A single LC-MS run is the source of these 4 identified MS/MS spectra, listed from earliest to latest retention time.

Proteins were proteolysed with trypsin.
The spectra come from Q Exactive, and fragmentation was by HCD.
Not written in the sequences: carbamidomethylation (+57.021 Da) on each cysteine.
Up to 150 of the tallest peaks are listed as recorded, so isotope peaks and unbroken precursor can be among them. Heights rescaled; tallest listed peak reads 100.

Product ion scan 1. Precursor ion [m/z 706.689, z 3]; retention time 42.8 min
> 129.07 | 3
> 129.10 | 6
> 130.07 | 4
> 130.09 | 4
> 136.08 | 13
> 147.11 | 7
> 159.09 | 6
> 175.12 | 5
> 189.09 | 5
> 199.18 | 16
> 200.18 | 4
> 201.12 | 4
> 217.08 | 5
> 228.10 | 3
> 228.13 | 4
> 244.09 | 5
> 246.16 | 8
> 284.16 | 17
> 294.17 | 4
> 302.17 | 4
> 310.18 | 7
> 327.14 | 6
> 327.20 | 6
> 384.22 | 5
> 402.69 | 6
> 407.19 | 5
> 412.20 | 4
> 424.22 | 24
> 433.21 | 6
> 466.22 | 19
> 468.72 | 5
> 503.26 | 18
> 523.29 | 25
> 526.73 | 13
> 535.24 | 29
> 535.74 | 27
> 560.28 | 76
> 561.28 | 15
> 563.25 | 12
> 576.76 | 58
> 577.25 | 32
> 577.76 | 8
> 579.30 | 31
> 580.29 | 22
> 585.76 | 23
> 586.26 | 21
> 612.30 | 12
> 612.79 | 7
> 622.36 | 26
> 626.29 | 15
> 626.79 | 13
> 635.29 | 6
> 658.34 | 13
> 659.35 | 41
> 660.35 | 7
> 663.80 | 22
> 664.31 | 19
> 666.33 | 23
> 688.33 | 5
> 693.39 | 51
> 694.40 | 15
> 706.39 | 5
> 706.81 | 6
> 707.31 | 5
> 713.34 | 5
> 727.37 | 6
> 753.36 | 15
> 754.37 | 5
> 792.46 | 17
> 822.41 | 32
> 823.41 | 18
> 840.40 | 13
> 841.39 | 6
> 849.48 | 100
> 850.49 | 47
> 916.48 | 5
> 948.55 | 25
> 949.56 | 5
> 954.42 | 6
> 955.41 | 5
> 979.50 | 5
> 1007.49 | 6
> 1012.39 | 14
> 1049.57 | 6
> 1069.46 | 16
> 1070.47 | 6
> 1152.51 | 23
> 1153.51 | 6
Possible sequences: {"RHGDISSSNDTVGVAVVNYK": "firm"}
Mods: none; Molecular formula: C89H144N28O32
Fragment assignments: 129.10 [y(1)-H2O], 130.09 [y(1)-NH3], 136.08 [imm Y], 147.11 [y(1)], 189.09 [int. DT-CO], 201.12 [int. IS], 217.08 [int. DT], 228.13 [int. GVA], 294.17 [b(2)], 310.18 [y(2)], 327.20 [int. VGVA], 384.22 [int. AVVN], 407.19 [y(3)-NH3], 412.20 [b(8)-NH3(2+)], 424.22 [y(3)], 466.22 [b(4)], 468.72 [b(9)-H2O(2+)], 523.29 [y(4)], 526.73 [b(10)-NH3(2+)], 535.24 [b(10)(2+)], 535.74 [b(10)(2+) isotope], 576.76 [b(11)-H2O(2+)], 577.25 [b(11)-H2O(2+) isotope], 577.76 [b(11)-H2O(2+) 2nd isotope], 579.30 [b(5)], 585.76 [b(11)(2+)], 586.26 [b(11)(2+) isotope], 622.36 [y(5)], 626.29 [b(12)-H2O(2+)], 626.79 [b(12)-H2O(2+) isotope], 635.29 [b(12)(2+)], 663.80 [b(13)(2+)], 666.33 [b(6)], 693.39 [y(6)], 694.40 [y(6) isotope], 713.34 [b(14)(2+)], 753.36 [b(7)], 754.37 [b(7) isotope], 792.46 [y(7)], 840.40 [b(8)], 849.48 [y(8)], 850.49 [y(8) isotope], 948.55 [y(9)], 949.56 [y(9) isotope], 954.42 [b(9)], 1069.46 [b(10)], 1152.51 [b(11)-H2O], 1153.51 [b(11)-H2O isotope]

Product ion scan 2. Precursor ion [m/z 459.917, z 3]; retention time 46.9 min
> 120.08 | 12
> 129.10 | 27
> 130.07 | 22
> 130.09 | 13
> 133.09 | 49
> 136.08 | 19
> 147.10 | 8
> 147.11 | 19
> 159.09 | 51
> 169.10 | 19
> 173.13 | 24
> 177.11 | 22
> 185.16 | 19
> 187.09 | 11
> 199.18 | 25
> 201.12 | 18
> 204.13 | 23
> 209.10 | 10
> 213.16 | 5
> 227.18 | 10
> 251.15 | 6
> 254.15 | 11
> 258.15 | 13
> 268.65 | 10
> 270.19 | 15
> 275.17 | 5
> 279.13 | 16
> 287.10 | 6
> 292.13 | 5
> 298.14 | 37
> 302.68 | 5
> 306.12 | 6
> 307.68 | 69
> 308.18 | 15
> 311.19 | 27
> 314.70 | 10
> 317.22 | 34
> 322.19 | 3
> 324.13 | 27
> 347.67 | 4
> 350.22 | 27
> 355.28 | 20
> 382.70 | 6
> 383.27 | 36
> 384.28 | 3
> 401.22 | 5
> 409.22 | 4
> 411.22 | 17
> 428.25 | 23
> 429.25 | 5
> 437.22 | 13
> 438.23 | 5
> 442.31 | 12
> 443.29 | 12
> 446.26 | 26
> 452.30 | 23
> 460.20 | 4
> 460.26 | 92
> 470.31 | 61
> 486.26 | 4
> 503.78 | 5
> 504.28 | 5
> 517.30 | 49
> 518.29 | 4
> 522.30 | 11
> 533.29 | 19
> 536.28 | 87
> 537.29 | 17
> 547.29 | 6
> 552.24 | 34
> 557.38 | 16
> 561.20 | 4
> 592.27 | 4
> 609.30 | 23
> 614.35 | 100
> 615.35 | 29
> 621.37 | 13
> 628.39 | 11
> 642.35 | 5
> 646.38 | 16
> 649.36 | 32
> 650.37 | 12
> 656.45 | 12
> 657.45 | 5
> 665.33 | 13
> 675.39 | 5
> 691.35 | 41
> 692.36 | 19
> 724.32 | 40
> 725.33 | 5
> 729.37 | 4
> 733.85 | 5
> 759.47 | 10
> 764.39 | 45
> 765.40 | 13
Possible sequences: {"VIHADIDPAEIGK": "firm"}
Mods: none; Molecular formula: C61H100N16O20
Fragment assignments: 129.10 [y(1)-H2O], 130.09 [y(1)-NH3], 147.11 [y(1)], 185.16 [a(2)], 204.13 [y(2)], 213.16 [b(2)], 268.65 [b(5)(2+)], 298.14 [int. PAE], 307.68 [y(6)(2+)], 308.18 [y(6)(2+) isotope], 317.22 [y(3)], 322.19 [int. IHA], 324.13 [int. HAD], 350.22 [b(3)], 382.70 [b(7)(2+)], 411.22 [int. PAEI], 428.25 [y(4)-H2O], 429.25 [y(4)-H2O isotope], 437.22 [int. IHAD], 446.26 [y(4)], 517.30 [y(5)], 536.28 [b(5)], 537.29 [b(5) isotope], 614.35 [y(6)], 615.35 [y(6) isotope], 621.37 [a(6)], 649.36 [b(6)], 650.37 [b(6) isotope], 729.37 [y(7)], 764.39 [b(7)], 765.40 [b(7) isotope]

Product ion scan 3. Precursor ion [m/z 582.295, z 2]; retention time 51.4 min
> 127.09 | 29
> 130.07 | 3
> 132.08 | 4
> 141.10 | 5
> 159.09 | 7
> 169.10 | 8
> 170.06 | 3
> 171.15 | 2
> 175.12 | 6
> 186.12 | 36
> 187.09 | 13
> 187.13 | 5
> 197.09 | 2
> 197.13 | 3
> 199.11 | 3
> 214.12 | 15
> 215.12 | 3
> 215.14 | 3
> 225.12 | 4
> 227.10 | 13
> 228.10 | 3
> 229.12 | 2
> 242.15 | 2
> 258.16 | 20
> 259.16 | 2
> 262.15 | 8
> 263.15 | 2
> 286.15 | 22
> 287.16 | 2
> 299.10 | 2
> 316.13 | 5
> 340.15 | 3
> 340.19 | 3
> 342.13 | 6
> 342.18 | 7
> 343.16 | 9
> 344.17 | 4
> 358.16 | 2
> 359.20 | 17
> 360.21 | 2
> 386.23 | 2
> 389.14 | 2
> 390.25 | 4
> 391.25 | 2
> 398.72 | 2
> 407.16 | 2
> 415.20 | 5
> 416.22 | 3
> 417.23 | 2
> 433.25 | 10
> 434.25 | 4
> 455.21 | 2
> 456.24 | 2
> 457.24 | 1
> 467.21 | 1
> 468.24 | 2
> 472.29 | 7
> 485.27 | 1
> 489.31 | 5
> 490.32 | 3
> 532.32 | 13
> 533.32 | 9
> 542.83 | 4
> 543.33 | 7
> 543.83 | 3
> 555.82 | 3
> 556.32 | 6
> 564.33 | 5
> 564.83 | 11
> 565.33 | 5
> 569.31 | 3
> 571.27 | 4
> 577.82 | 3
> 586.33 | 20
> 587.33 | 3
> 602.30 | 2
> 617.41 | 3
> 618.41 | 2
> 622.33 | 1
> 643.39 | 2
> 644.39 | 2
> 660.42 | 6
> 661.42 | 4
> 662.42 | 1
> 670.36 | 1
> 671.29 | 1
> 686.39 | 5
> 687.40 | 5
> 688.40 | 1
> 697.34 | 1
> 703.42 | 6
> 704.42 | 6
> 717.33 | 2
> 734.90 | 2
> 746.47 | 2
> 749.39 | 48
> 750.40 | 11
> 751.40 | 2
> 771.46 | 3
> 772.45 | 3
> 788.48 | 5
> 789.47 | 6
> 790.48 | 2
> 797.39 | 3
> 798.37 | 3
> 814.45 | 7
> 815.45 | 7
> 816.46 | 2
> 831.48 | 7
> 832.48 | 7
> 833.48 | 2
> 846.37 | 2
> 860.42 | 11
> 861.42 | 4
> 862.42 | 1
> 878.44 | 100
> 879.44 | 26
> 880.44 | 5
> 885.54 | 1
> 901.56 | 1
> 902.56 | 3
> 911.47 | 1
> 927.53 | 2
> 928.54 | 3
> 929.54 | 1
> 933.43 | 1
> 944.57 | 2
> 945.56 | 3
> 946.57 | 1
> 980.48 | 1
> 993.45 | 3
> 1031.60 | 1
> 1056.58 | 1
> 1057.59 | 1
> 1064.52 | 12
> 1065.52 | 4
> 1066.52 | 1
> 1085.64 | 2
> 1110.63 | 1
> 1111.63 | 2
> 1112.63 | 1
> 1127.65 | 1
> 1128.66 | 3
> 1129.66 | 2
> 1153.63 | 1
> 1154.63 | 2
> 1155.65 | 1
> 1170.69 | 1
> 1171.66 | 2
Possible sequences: {"VWEYNLPSR": "firm"}
Mods: none; Molecular formula: C54H78N14O15
Fragment assignments: 159.09 [imm W], 175.12 [y(1)], 258.16 [a(2)], 259.16 [a(2) isotope], 262.15 [y(2)], 263.15 [y(2) isotope], 286.15 [b(2)], 287.16 [b(2) isotope], 316.13 [int. WE], 342.18 [y(3)-NH3], 359.20 [y(3)], 360.21 [y(3) isotope], 389.14 [int. EYN-H2O], 407.16 [int. EYN], 415.20 [b(3)], 472.29 [y(4)], 586.33 [y(5)], 587.33 [y(5) isotope], 749.39 [y(6)], 750.40 [y(6) isotope], 751.40 [y(6) 2nd isotope], 860.42 [y(7)-H2O], 878.44 [y(7)], 879.44 [y(7) isotope], 880.44 [y(7) 2nd isotope], 1064.52 [y(8)], 1065.52 [y(8) isotope], 1066.52 [y(8) 2nd isotope]
Another precursor seems to contribute: TAFEDGPWSR [z=2] - 602.30 [y(5)], 717.33 [y(6)], 846.37 [y(7)], 993.45 [y(8)]

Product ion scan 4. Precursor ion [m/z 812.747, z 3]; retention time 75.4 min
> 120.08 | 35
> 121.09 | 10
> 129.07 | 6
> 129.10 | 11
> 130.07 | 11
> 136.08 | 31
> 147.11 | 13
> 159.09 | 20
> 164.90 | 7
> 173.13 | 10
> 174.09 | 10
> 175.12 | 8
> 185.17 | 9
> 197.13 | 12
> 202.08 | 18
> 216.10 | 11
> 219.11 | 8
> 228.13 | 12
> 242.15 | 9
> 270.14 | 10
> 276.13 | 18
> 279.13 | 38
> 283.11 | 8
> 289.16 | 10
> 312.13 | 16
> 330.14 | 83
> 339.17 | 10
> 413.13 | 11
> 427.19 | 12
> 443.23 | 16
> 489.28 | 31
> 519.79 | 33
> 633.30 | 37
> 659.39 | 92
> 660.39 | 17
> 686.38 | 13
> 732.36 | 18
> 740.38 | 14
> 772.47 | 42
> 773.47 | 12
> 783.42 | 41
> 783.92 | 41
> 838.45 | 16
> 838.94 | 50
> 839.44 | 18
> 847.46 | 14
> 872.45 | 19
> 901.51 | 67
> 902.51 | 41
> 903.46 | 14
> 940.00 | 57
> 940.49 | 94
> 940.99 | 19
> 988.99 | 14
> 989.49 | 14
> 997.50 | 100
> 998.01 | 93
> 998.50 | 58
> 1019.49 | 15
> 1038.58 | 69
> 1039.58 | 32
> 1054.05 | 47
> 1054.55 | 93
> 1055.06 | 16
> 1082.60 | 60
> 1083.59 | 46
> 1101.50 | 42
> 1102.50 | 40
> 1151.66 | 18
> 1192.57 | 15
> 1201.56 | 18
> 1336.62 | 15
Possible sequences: {"NSQLDGQQGEDLLHEIGITVNR": "good"}
Mods: none; Molecular formula: C101H166N32O38
Fragment assignments: 174.09 [a(2)], 175.12 [y(1)], 202.08 [b(2)], 216.10 [int. SQ], 242.15 [int. QL], 289.16 [y(2)], 312.13 [b(3)-H2O], 330.14 [b(3)], 443.23 [b(4)], 489.28 [y(4)], 519.79 [y(9)(2+)], 659.39 [y(6)], 772.47 [y(7)], 773.47 [y(7) isotope], 783.42 [y(14)(2+)], 783.92 [y(14)(2+) isotope], 838.45 [y(15)-H2O(2+)], 838.94 [y(15)-NH3(2+)], 839.44 [y(15)-NH3(2+) isotope], 847.46 [y(15)(2+)], 901.51 [y(8)], 902.51 [y(8) isotope], 940.00 [y(17)(2+)], 988.99 [y(18)-NH3(2+)], 989.49 [y(18)-NH3(2+) isotope], 997.50 [y(18)(2+)], 998.01 [y(18)(2+) isotope], 998.50 [y(18)(2+) 2nd isotope], 1038.58 [y(9)], 1039.58 [y(9) isotope], 1054.05 [y(19)(2+)], 1054.55 [y(19)(2+) isotope], 1055.06 [y(19)(2+) 2nd isotope], 1151.66 [y(10)]